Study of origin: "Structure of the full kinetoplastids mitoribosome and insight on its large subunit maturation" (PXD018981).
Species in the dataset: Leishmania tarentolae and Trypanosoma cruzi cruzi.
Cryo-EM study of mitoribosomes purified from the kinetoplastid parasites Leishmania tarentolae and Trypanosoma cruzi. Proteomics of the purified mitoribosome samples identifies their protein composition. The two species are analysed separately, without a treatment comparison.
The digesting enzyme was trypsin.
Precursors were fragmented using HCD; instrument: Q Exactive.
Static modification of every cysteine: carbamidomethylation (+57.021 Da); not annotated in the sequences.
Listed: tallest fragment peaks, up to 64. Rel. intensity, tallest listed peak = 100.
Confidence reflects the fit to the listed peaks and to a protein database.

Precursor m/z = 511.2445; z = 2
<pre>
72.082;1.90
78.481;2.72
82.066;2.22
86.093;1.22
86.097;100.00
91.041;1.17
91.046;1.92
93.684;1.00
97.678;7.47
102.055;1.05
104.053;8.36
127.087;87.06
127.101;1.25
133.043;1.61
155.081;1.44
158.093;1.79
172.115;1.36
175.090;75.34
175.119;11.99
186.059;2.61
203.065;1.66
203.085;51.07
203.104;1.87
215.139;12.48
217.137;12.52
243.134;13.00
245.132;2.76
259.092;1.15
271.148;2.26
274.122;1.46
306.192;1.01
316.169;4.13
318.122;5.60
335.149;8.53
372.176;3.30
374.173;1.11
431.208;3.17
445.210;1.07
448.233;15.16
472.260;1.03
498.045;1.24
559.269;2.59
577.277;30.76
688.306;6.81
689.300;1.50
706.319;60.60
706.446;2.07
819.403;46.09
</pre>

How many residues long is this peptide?
8 residues.

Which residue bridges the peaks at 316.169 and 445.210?
gap=129.041; residue=glutamate (E); residue mass=129.043

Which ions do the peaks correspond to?
86.097 -> imm L/I | 175.090 -> a(2) | 706.319 -> y(5) | 203.085 -> b(2) | 819.403 -> y(6) | 577.277 -> y(4) | 448.233 -> y(3) | 243.134 -> IE internal | 217.137 -> MI-CO internal | 215.139 -> IE-CO internal | 175.119 -> y(1) | 335.149 -> y(2) | 104.053 -> imm M | 688.306 -> y(5)-H2O | 318.122 -> y(2)-NH3 | 316.169 -> b(3) | 372.176 -> IEE internal | 431.208 -> y(3)-NH3 | 245.132 -> MI internal | 559.269 -> y(4)-H2O | 158.093 -> y(1)-NH3 | 133.043 -> imm C(cam) | 274.122 -> LC internal | 259.092 -> EE internal | 374.173 -> MIE internal | 445.210 -> b(4) | 102.055 -> imm E

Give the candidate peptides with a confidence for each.
AMIEELCR 0.99

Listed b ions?
b2, b3 and b4.

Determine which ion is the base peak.
The peak at m/z 86.097 is the ion imm L/I, which here means the immonium ion of leucine or isoleucine.

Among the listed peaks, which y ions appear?
y1, y2, y3, y4, y5 and y6.